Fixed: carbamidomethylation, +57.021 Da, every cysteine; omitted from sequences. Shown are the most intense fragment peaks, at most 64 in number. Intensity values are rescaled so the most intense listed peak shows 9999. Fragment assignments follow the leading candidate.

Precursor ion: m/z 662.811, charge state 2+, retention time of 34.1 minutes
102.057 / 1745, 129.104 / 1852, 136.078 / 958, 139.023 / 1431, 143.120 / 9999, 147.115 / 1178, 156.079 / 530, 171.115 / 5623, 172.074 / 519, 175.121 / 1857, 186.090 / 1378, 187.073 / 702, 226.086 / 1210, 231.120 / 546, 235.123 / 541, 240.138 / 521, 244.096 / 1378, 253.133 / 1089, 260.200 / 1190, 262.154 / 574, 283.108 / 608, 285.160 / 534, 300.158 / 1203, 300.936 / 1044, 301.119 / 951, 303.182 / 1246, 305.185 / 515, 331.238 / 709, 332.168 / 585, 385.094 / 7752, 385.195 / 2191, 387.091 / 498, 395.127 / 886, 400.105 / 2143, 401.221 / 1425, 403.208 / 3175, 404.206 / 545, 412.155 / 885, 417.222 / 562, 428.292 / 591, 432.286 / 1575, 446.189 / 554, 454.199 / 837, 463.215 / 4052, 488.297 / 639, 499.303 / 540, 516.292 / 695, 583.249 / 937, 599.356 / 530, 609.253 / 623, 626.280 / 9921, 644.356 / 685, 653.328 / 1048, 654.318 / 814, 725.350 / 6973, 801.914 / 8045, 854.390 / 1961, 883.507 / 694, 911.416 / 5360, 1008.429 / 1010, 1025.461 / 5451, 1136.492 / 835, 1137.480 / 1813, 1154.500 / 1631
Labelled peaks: y1 +R 175.121, y2 +Q 303.182, y3 +C 463.215, y4 +Y 626.280, y5 +V 725.350, y6 +E 854.390, y7 +G 911.416, y8 +N 1025.461, y9 +E 1154.500, b2 +GL 171.115, b3 +E 300.158, y3-17 446.189, y4-17 609.253, y8-17 1008.429, y9-18 1136.492, y9-17 1137.480, b5-17 454.199, b6-17 583.249, a2 143.120, internal NG 172.074, internal GE 187.073, internal EN-18 226.086, internal EN 244.096, internal ENG-18 283.108, internal ENG 301.119, imm(E) 102.057, imm(Y) 136.078
Peptide call: GLENGEVYCQR
Assignment confidence: 99%
Competing matches: none found
Modifications: only the fixed ones | Formula: C54H85N17O20S | Intensity explained: 58% | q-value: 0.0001 | Protein: Ribosome biogenesis GTPase YqeH (yqeH, A0AAW9JXT8) | Observed mass: 1323.607 Da

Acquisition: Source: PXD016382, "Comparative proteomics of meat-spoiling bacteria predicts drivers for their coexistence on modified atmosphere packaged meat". Conditions of this sample: material: bacterial cells; medium: meat simulation medium; time: exponential growth phase. Protease used: trypsin. These are HCD spectra acquired on Q Exactive HF-X.